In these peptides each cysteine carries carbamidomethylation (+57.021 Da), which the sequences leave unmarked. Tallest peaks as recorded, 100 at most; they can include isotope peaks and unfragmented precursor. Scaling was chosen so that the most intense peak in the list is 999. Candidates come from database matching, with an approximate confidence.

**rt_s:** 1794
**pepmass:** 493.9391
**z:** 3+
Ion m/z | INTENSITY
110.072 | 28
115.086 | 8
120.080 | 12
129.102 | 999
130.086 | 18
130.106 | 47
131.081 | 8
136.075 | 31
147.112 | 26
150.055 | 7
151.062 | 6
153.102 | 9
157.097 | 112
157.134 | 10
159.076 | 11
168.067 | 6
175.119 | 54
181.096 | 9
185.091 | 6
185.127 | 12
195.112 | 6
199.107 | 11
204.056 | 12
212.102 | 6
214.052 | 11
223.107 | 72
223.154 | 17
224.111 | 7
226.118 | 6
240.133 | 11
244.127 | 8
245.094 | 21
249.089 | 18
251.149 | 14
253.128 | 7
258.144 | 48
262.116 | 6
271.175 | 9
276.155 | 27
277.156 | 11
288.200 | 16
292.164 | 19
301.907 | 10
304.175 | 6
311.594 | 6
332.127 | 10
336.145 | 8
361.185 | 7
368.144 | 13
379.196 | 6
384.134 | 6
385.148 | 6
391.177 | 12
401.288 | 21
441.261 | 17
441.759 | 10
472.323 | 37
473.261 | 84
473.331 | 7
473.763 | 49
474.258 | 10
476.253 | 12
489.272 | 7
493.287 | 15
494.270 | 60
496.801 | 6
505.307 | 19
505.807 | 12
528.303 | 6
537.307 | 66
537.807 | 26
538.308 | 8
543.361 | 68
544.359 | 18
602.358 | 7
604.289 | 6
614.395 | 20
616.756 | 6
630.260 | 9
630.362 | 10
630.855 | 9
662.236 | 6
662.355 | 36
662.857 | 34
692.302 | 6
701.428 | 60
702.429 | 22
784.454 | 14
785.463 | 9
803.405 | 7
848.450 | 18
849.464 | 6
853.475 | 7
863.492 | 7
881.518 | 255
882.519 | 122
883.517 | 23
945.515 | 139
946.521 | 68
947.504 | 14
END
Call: GVSYKPM[Oxidation]SAAALLR (confidence 0.99)
Molecular formula: C65H110N18O19S
Calculated mass: 1478.7915 Da
Precursor mass error: +2.7 ppm
Share of listed intensity explained: 78%
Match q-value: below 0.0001
Measured neutral mass: 1478.795 Da
Fragment assignments: 129.102 a2, 881.518 y9-CH4SO, 945.515 y9, 882.519 y9-CH4SO M+1, 157.097 b2, 473.261 y9 2+, 946.521 y9 M+1, 543.361 y5, 537.307 y10 2+, 701.428 y7, 175.119 y1, 473.763 y9 2+ M+1, 130.106 a2 M+1, 472.323 y4, 662.355 y12 2+, 662.857 y12 2+ M+1, 136.075 immonium Y, 537.807 y10 2+ M+1, 883.517 y9-CH4SO M+2, 702.429 y7 M+1, 401.288 y3, 245.094 internal PM[Oxidation], 614.395 y6, 292.164 internal YK, 505.307 y10-CH4SO 2+, 544.359 y5 M+1, 441.261 y9-CH4SO 2+, 288.200 y2, 505.807 y10-CH4SO 2+ M+1, 185.127 internal AL, 159.076 internal SA, 332.127 internal PM[Oxidation]S, 157.134 internal AL-CO, 441.759 y9-CH4SO 2+ M+1, 271.175 y2-NH3, 538.308 y10 2+ M+2, 244.127 b3, 131.081 internal SA-CO, 361.185 internal SYK-H2O, 473.331 y4 M+1, 226.118 b3-H2O, 379.196 internal SYK, 528.303 y10-H2O 2+

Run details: Enzyme used for proteolysis: trypsin. Acquisition details: instrument Q Exactive, fragmentation HCD.